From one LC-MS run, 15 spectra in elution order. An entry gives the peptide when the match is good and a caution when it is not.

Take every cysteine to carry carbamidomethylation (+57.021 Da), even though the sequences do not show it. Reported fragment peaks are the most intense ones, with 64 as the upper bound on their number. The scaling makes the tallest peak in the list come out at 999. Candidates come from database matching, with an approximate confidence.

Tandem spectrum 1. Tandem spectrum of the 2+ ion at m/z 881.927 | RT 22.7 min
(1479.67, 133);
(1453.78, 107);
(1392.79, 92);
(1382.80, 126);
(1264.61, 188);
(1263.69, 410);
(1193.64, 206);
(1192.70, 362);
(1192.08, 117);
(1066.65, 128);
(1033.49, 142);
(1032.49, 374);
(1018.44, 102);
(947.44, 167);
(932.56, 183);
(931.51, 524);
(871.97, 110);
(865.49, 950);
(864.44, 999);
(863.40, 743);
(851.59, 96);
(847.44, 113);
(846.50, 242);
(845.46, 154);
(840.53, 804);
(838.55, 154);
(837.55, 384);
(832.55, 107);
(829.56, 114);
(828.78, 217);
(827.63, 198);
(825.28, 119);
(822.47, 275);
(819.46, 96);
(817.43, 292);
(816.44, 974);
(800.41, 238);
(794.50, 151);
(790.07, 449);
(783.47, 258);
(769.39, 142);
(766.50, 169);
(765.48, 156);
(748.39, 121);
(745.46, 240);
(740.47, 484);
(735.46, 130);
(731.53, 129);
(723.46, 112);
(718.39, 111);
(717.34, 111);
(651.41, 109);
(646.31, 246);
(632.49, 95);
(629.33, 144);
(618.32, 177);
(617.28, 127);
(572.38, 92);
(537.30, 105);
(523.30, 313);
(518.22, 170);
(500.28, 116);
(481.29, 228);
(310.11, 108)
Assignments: {"816.44": "y7", "931.51": "y8", "740.47": "y13^2", "790.07": "y14^2", "1263.69": "y11", "1032.49": "y9", "1192.70": "y10", "817.43": "y7+i", "646.31": "y5", "745.46": "y6", "1193.64": "y10+i", "1264.61": "y11+i", "932.56": "y8+i", "518.22": "y4", "947.44": "b9", "629.33": "y5-NH3", "1033.49": "y9+i", "1479.67": "y13", "731.53": "b7", "1382.80": "b13", "500.28": "b5", "310.11": "y2", "832.55": "b8", "1453.78": "b14", "1018.44": "b10", "632.49": "y11^2", "1392.79": "y12"}
Top hit: IAVSEACTN[Deamidated]AVQHAYK
Confidence in the match: 0.98
Other contenders: n/a
Molecular formula: C75H119N21O26S
Bond coverage: 13 of 15
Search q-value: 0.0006

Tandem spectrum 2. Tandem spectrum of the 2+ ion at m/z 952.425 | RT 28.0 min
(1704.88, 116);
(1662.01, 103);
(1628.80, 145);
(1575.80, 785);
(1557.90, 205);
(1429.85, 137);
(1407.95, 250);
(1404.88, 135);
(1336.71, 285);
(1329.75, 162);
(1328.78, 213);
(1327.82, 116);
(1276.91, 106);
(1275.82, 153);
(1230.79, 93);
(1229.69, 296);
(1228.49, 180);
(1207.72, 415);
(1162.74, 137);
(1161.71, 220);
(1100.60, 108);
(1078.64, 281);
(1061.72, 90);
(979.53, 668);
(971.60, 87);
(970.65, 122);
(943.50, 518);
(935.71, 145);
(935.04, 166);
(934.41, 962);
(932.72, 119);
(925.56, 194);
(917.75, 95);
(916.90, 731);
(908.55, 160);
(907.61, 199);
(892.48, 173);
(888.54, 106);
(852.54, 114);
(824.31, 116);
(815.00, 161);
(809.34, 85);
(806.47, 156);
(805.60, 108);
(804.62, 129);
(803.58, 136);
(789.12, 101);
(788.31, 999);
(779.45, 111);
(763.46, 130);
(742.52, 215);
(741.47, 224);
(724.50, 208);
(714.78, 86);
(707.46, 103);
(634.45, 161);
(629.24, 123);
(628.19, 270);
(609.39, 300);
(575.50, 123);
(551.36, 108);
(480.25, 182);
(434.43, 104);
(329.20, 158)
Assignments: {"788.31": "y15^2", "1575.80": "y15", "979.53": "y9", "943.50": "p-H2O^2", "1207.72": "y11", "1336.71": "y12", "1078.64": "y10", "1557.90": "b15 or y15-H2O", "907.61": "b9-H2O", "925.56": "b9", "480.25": "b5-NH3", "892.48": "y8", "634.45": "y6", "329.20": "b3", "763.46": "y7", "1704.88": "y16", "551.36": "b6-NH3", "888.54": "y17^2", "434.43": "y4"}
Top hit: QAEPAAQ[Deamidated]EVSEEAQ[Deamidated]SEAK
Confidence in the match: 0.99
Other contenders: n/a
Molecular formula: C77H122N20O36
Bond coverage: 11 of 17
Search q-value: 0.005

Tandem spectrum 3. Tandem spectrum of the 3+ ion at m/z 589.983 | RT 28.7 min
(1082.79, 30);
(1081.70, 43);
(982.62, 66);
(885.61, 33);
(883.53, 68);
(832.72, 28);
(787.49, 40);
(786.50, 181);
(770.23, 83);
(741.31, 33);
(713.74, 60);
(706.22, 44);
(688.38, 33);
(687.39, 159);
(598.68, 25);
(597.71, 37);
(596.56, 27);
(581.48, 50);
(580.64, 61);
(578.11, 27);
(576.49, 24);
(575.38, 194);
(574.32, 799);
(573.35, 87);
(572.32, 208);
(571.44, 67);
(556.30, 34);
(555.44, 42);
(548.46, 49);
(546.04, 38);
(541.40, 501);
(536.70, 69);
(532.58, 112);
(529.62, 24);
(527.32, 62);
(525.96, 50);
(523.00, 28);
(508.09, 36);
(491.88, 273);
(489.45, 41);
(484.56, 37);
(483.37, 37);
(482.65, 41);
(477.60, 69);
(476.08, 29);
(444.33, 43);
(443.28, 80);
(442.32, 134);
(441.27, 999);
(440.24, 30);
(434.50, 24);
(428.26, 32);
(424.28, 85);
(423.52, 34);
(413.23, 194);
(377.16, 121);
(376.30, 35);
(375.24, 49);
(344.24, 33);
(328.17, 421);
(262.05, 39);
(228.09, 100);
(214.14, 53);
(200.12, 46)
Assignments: {"574.32": "y6", "541.40": "b10^2", "491.88": "b9^2", "575.38": "y6+i", "786.50": "y8", "687.39": "y7", "532.58": "b10-H2O^2", "770.23": "y15^2", "883.53": "b8", "982.62": "b9", "1081.70": "b10", "787.49": "y8+i", "885.61": "y9", "688.38": "y7+i", "1082.79": "b10+i"}
Top hit: NDQQIRGAVVLPN[Deamidated]GTGK
Confidence in the match: 0.80
Other contenders: n/a

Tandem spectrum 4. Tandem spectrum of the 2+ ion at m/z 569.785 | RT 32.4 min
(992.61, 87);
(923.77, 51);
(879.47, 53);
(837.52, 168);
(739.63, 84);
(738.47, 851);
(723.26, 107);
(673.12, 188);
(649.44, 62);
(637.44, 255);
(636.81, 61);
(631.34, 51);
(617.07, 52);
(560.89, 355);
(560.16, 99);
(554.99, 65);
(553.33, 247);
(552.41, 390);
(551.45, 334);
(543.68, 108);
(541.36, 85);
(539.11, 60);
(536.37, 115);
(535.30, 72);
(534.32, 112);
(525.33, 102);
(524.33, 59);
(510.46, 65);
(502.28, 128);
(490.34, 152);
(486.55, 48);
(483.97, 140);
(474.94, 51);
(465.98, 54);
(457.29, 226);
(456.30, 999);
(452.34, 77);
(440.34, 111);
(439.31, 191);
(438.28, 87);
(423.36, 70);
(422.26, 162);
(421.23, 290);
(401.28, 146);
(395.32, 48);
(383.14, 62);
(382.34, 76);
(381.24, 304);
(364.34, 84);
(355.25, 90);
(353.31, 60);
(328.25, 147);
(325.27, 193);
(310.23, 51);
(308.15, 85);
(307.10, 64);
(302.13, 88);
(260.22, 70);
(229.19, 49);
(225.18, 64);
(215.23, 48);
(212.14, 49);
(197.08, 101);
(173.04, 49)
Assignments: {"738.47": "y6", "560.89": "p-H2O^2", "637.44": "y5", "837.52": "y7", "490.34": "y4", "401.28": "b4", "483.97": "y8^2", "502.28": "b5", "302.13": "b3", "992.61": "b9", "541.36": "y9^2", "739.63": "y6+i", "260.22": "y2", "649.44": "b6", "879.47": "b8", "631.34": "b6-H2O", "173.04": "b2"}
Top hit: GDEVTFTEIK
Confidence in the match: 0.99
Other contenders: n/a
Molecular formula: C50H79N11O19
Bond coverage: 8 of 9
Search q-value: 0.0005

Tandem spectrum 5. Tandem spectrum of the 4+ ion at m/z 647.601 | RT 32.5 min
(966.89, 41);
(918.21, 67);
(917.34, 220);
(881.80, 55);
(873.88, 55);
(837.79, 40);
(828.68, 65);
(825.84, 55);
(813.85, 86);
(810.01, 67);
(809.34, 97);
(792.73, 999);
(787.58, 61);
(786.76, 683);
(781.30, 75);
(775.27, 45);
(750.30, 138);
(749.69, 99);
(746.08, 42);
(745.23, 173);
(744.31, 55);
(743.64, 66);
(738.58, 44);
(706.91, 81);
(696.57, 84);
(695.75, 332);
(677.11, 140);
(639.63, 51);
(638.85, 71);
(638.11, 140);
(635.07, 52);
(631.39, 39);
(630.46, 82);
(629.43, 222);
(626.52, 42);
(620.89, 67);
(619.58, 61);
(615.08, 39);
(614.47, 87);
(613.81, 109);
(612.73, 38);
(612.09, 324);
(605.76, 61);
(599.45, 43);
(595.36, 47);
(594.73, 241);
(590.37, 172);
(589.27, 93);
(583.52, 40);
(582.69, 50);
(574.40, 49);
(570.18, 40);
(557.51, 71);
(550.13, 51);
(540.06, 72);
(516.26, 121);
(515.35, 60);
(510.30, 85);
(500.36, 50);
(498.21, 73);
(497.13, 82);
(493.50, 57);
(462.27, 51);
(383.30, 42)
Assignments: {"792.73": "y22^3", "695.75": "y12^2", "612.09": "y17^3", "917.34": "y17^2", "745.23": "y13^2", "590.37": "b12-H2O^2", "809.34": "y15^2", "614.47": "y11^2", "706.91": "y20^3"}
Top hit: LVQENAVSEGAVYIQ[Deamidated]TTRGVAPRK
Confidence in the match: 0.65
Other contenders: LVQENAVSEGAVYIQTTRGVAPR[Deamidated]K (prob. 0.05); LVQENAVSEGAVYIQTTR[Deamidated]GVAPRK (prob. 0.05)
Same sequence; the site is what is uncertain.

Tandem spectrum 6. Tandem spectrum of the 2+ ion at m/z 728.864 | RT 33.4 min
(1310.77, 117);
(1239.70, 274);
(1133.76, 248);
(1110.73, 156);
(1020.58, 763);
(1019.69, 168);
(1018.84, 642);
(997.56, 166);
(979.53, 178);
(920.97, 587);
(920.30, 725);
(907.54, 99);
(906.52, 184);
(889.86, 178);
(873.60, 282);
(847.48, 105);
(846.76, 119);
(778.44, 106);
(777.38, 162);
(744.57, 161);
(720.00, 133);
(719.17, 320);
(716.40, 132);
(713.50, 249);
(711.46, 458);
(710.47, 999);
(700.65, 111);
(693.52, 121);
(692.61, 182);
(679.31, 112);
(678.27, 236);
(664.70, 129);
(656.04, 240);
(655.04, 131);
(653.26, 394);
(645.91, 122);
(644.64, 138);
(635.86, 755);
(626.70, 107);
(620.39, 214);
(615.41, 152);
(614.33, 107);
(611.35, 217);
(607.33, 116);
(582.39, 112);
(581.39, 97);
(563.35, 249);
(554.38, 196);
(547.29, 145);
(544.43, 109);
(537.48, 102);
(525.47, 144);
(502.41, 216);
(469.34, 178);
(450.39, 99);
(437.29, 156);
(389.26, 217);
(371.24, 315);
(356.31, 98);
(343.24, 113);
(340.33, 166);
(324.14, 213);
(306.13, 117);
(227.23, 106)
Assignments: {"1020.58": "y8", "635.86": "y10^2", "873.60": "y7", "1239.70": "b10", "713.50": "b6", "1133.76": "y9", "656.04": "b11^2", "324.14": "b3", "979.53": "b8-H2O", "997.56": "b8", "744.57": "y6", "437.29": "b4", "1110.73": "b9", "1310.77": "b11", "607.33": "y5", "700.65": "y11^2"}
Top hit: GEHLFEHFIEAK
Confidence in the match: 0.99
Other contenders: n/a
Molecular formula: C68H97N17O19
Bond coverage: 11 of 11
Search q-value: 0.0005

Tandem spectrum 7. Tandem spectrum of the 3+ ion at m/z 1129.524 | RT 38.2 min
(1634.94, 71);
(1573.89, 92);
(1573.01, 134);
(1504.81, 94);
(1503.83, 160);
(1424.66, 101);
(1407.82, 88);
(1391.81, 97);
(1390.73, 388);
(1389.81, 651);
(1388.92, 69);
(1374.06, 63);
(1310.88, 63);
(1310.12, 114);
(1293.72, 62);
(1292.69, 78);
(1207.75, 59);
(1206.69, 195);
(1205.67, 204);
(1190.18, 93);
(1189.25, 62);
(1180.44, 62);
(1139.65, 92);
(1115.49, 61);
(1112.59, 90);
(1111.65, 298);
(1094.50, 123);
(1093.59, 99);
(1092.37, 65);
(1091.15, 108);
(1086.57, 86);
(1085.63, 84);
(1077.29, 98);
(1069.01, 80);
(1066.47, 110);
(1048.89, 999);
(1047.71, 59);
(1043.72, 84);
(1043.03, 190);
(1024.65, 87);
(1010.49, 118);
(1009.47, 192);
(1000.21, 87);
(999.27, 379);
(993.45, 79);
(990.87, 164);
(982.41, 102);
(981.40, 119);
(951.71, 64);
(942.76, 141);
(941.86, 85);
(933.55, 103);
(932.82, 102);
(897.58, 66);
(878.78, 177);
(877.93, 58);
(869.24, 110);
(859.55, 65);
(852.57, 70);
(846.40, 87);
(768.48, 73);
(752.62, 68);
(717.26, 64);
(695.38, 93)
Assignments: {"1048.89": "y27^3", "1389.81": "y11", "1390.73": "y11+i", "999.27": "b18^2", "1205.67": "y9", "1206.69": "y9+i", "1009.47": "y7", "990.87": "y16^2 or b18-NH3^2", "1503.83": "y12", "1010.49": "y7+i", "1091.15": "b20^2", "1504.81": "y12+i", "1139.65": "b10 or b21^2", "1407.82": "b25-H2O^2", "846.40": "y6", "1086.57": "y28^3", "1292.69": "y10", "1634.94": "y13", "1388.92": "b13-H2O", "752.62": "y12^2", "717.26": "y5", "1374.06": "y23^2", "1189.25": "b22^2"}
Top hit: ELPAQTQSRQPGIESEMNPSPVYEYEDYK with an M+1 precursor
Confidence in the match: 0.45
Other contenders: ELPAQTQSRQPGIESEMN[Deamidated]PSPVYEYEDYK (prob. 0.30); ELPAQTQSRQ[Deamidated]PGIESEMNPSPVYEYEDYK (prob. 0.05)

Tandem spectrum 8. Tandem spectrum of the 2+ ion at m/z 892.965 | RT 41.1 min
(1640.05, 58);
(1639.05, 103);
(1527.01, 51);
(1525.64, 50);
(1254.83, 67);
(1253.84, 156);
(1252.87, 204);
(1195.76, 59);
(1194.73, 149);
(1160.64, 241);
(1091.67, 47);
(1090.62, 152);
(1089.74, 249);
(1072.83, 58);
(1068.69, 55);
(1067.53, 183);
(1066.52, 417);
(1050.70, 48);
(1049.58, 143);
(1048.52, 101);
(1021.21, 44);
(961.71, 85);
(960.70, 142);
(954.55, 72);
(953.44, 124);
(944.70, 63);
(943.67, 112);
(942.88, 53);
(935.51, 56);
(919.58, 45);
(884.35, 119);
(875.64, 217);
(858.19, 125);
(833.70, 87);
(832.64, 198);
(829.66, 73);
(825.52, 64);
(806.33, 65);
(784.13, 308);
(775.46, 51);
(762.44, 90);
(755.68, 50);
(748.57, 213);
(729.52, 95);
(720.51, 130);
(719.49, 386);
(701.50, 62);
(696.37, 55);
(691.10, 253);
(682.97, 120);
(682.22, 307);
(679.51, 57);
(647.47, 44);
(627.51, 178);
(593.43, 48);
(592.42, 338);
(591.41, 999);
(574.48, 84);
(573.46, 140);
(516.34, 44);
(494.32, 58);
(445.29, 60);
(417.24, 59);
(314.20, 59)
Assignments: {"591.41": "y5", "1066.52": "b9", "719.49": "y6", "592.42": "y5+i", "784.13": "y13^2", "682.22": "y11-H2O^2", "691.10": "y11^2", "1089.74": "y9", "748.57": "y12^2", "1252.87": "y10", "832.64": "y7", "1067.53": "b9+i", "1253.84": "y10+i", "1090.62": "y9+i", "1194.73": "b10", "1049.58": "b9-NH3", "960.70": "y8", "573.46": "y5-H2O", "720.51": "y6+i", "953.44": "b8", "884.35": "p-H2O^2", "943.67": "y8-NH3", "1639.05": "b14", "1048.52": "b9-H2O", "833.70": "y7+i", "961.71": "y8+i", "954.55": "b8+i", "825.52": "b7", "944.70": "y8-NH3+i", "701.50": "y6-H2O", "1195.76": "b10+i", "494.32": "y4", "1640.05": "b14+i", "1072.83": "y9-NH3", "679.51": "b6-NH3", "935.51": "b8-H2O", "696.37": "b6", "1525.64": "b13", "1050.70": "b9-NH3+i", "516.34": "b5-NH3"}
Top hit: AFADQYEQLKPSFIK
Confidence in the match: 0.99
Other contenders: n/a
Molecular formula: C84H125N19O24
Bond coverage: 12 of 14
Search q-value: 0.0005

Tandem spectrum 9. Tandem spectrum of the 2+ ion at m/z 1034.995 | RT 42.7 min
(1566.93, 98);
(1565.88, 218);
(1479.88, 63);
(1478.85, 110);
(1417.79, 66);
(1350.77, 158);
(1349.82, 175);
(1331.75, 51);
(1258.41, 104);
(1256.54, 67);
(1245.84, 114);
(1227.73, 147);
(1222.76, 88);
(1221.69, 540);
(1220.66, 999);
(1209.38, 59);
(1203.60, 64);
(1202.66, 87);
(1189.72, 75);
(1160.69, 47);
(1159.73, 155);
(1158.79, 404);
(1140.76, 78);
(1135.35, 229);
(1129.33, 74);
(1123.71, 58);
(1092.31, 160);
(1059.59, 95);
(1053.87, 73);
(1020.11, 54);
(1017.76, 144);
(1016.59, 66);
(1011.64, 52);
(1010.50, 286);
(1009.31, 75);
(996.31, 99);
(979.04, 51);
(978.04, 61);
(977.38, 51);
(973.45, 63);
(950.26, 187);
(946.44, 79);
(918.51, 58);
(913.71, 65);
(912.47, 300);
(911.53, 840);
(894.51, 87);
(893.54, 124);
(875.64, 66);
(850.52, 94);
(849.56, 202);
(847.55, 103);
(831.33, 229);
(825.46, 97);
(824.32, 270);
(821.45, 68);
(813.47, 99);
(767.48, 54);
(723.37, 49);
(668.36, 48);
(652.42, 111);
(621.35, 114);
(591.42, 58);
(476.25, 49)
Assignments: none
Top hit: unassigned

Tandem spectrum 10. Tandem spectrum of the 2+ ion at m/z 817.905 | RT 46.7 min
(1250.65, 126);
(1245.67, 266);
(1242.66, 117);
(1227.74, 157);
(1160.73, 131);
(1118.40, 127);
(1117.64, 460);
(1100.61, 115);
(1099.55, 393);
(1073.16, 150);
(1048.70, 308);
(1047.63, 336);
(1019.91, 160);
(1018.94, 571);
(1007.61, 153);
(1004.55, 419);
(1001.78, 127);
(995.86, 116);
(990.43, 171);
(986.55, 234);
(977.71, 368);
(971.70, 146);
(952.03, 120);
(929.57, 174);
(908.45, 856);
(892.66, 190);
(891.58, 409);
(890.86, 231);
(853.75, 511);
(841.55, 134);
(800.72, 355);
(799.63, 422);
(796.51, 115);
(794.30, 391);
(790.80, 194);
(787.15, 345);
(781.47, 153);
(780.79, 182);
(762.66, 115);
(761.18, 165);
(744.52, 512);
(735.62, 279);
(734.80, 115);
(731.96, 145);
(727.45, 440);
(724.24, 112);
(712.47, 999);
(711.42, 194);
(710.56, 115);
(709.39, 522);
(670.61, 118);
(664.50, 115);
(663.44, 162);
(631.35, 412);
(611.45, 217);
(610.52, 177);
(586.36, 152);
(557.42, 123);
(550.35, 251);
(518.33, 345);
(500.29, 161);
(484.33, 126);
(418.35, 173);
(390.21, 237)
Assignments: {"908.45": "y7", "709.39": "b8-H2O", "1117.64": "b11", "727.45": "b8", "1004.55": "b10", "631.35": "y5", "794.30": "y6", "518.33": "y4", "1245.67": "b12", "390.21": "y3", "986.55": "b10-H2O", "500.29": "y4-H2O", "1227.74": "b12-H2O", "1007.61": "y8", "841.55": "b9", "1250.65": "y11", "557.42": "b6", "710.56": "b8-H2O+i"}
Top hit: IATVGDAVNYIQNQQ[Deamidated]
Confidence in the match: 0.65
Other contenders: IATVGDAVNYIQNQ[Deamidated]Q (prob. 0.20); IATVGDAVNYIQN[Deamidated]QQ (prob. 0.15)
Same sequence; the site is what is uncertain.

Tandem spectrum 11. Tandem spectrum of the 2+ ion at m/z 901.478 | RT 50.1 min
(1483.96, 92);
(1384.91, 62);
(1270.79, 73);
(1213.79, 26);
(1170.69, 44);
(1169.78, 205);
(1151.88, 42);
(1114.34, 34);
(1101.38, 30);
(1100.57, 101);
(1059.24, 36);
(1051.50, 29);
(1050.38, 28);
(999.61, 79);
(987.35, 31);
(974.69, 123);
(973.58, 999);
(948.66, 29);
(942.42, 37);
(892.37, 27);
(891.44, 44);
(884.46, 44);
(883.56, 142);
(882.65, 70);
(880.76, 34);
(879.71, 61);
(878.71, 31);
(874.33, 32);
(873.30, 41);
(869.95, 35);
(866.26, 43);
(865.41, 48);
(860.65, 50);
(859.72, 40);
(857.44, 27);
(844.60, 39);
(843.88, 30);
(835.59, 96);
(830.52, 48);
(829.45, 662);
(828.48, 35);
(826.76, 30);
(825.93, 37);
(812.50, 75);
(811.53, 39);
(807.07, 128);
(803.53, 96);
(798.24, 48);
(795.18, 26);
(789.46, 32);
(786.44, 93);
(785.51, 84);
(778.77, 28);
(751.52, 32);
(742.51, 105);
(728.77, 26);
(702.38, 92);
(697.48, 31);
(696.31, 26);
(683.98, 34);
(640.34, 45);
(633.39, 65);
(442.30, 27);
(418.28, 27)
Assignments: {"973.58": "b9", "829.45": "y8", "1169.78": "b11", "807.07": "b15^2", "974.69": "b9+i", "742.51": "b14^2", "1100.57": "y11", "803.53": "b7", "835.59": "b16^2", "786.44": "b7-NH3", "702.38": "b6", "1483.96": "b14", "785.51": "b7-H2O", "999.61": "y10", "812.50": "y8-NH3", "1270.79": "b12", "633.39": "y6", "1384.91": "b13", "860.65": "b8", "830.52": "y8+i", "1170.69": "b11+i", "811.53": "y8-H2O", "1101.38": "y11+i", "442.30": "b4", "418.28": "y4", "1213.79": "y12"}
Top hit: RGVEFLTGLPVTNVEGN
Confidence in the match: 0.99
Other contenders: n/a
Molecular formula: C79H128N22O26
Bond coverage: 12 of 16
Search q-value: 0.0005

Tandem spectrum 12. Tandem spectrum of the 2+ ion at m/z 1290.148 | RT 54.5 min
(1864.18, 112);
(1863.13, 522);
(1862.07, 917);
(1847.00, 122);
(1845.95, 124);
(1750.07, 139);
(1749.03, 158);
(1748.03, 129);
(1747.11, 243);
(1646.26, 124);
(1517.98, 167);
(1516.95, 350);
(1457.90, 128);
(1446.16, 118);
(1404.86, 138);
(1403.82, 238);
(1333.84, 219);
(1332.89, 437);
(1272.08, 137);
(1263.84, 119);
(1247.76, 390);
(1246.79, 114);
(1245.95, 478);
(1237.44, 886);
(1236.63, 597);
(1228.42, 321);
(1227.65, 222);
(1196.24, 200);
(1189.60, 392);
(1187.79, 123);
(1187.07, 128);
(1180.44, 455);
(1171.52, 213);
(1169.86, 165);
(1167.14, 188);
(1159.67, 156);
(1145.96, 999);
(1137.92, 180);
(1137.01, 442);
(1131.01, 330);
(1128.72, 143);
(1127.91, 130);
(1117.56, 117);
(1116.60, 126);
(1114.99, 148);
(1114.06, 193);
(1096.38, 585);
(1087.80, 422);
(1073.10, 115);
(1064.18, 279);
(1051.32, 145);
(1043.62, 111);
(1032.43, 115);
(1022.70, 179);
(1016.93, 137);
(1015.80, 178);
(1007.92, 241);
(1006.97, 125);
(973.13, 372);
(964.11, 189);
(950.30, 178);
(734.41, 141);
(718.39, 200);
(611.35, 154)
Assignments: {"1180.44": "y20^2", "1403.82": "y12-H2O", "1227.65": "b11", "1404.86": "y12-H2O+i", "1845.95": "y16-NH3", "1187.79": "y10", "1847.00": "y16-NH3+i", "1043.62": "b9"}
Top hit: MSFSDFLNTIAYQLGRTEQIDK with an M+2 precursor
Confidence in the match: 0.55
Other contenders: SMITALGTGIGEDFNLEKARYHR (prob. 0.15); NLNSISTEITDMQDRLNTIENR with an M+2 precursor (prob. 0.05)
More than one sequence is compatible with the scan.

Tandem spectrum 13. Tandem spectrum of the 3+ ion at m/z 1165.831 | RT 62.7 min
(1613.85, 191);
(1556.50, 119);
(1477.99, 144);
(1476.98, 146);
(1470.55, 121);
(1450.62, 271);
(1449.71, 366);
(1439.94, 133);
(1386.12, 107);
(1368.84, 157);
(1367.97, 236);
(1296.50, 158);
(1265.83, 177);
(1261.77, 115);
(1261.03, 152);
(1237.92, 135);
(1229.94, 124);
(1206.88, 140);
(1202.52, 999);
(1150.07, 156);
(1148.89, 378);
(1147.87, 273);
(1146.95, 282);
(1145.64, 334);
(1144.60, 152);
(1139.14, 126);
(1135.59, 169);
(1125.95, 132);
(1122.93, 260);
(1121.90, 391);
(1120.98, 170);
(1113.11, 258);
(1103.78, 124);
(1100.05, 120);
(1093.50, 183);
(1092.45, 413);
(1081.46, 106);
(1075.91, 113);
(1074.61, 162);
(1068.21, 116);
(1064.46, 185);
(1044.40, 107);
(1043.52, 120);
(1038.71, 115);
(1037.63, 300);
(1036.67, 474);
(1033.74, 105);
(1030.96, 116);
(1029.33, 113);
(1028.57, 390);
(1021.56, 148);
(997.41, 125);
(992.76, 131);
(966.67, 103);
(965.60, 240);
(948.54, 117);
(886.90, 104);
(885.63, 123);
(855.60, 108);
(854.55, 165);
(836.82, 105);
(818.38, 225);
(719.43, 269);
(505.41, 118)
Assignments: {"1202.52": "y21^2", "1036.67": "y9", "1145.64": "b21^2", "1037.63": "y9+i", "719.43": "y6", "965.60": "y8", "818.38": "y7", "1206.88": "y11", "1237.92": "y22^2", "1439.94": "b27^2", "505.41": "y4", "948.54": "y8-NH3", "1261.77": "b13", "966.67": "y8+i"}
Top hit: TCIACGACGAAAPDIYDYDDEGIAFVTLDENK
Confidence in the match: 0.90
Other contenders: n/a
Molecular formula: C148H223N37O55S3
Bond coverage: 10 of 31
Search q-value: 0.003

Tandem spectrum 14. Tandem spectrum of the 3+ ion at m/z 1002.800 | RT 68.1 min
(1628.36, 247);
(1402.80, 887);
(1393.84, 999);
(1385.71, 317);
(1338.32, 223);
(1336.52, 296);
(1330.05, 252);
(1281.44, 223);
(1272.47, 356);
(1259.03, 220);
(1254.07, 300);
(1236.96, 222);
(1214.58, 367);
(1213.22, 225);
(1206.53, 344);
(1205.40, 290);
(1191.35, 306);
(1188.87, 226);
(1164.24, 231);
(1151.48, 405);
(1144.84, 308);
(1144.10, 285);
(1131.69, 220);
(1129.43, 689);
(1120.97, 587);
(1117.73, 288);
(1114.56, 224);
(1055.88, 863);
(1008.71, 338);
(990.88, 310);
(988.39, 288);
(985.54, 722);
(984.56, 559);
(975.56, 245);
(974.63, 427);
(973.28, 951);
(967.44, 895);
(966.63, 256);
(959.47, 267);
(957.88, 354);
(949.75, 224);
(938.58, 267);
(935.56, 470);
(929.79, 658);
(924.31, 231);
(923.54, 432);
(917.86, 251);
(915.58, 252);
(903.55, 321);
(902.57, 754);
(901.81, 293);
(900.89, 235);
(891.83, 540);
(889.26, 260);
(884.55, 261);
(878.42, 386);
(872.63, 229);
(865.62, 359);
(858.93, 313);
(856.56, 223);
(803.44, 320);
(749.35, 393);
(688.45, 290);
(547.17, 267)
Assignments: {"1393.84": "b25-H2O^2", "1402.80": "b25^2", "902.57": "b8", "1129.43": "b20^2", "749.35": "y7", "878.42": "y8", "1214.58": "b22-H2O^2", "865.62": "b15^2", "1272.47": "b11 or b23-H2O^2", "957.88": "b17^2", "1206.53": "y11", "1008.71": "b18^2", "903.55": "b8+i", "803.44": "b7", "1385.71": "b12", "688.45": "b6", "900.89": "b16^2", "1164.24": "b21-H2O^2", "856.56": "b15-H2O^2", "1281.44": "b23^2"}
Top hit: MSDLLQDVNQQLDQTANTLESTDQDIA
Confidence in the match: 0.90
Other contenders: n/a
Molecular formula: C122H200N34O52S
Bond coverage: 12 of 26
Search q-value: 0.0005

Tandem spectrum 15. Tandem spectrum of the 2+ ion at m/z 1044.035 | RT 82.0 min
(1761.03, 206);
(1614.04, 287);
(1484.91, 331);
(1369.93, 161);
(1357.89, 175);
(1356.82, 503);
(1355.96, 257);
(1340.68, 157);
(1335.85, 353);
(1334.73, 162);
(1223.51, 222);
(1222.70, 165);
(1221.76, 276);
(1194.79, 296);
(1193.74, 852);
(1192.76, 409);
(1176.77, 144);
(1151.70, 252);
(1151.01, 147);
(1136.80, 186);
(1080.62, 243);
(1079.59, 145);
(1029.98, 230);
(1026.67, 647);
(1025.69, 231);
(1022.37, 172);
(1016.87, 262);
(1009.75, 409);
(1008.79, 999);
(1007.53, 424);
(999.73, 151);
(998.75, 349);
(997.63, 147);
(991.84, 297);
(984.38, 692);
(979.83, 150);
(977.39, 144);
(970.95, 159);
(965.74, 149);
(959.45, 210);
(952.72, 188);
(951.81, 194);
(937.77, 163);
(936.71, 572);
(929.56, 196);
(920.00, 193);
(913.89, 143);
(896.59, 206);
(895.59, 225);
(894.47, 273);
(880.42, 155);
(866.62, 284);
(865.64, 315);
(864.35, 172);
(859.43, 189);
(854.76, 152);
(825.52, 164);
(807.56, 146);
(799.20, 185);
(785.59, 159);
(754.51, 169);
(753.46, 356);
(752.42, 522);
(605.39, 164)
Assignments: {"1193.74": "y11", "936.71": "y8", "752.42": "y6", "1356.82": "y12", "1007.53": "y9", "1335.85": "b13", "1484.91": "y13", "865.64": "y7", "1194.79": "y11+i", "1614.04": "y14", "894.47": "b8", "1151.70": "b11", "1080.62": "b10", "1761.03": "y15", "1136.80": "y10", "1357.89": "y12+i", "605.39": "y5", "937.77": "y8+i", "807.56": "y14^2", "1176.77": "y11-NH3"}
Top hit: IAAAFEQYGQ[Deamidated]AAIFDMIVK
Confidence in the match: 0.85
Other contenders: IAAAFEQ[Deamidated]YGQAAIFDMIVK (prob. 0.05)
Same sequence; the site is what is uncertain.
Molecular formula: C97H147N21O28S
Bond coverage: 11 of 18
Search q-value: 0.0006

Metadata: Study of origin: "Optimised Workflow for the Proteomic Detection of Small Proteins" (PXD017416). The sample material stems from Bacillus subtilis subsp. subtilis str. 168. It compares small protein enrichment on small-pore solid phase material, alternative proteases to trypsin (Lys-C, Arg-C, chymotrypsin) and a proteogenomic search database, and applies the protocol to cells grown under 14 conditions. Cells sonicated; optional small-protein enrichment on 8.5 nm pore styrene-divinylbenzene resin; TCEP/iodoacetamide; digestion with trypsin, Lys-C or Arg-C (RapiGest in main experiment); C18 tips; nanoLC C18 20 cm; top20 CID on Orbitrap Elite or top10 HCD on Q Exactive. The sample: strain: 168 trp+; material: cells (intracellular proteins); extract: Lys-C digest; method: LTQ Orbitrap Elite, CID. Enzymatic digestion was performed using trypsin. Frag. method: CID. Fragments were measured at unit resolution, so match them within 0.5 m/z.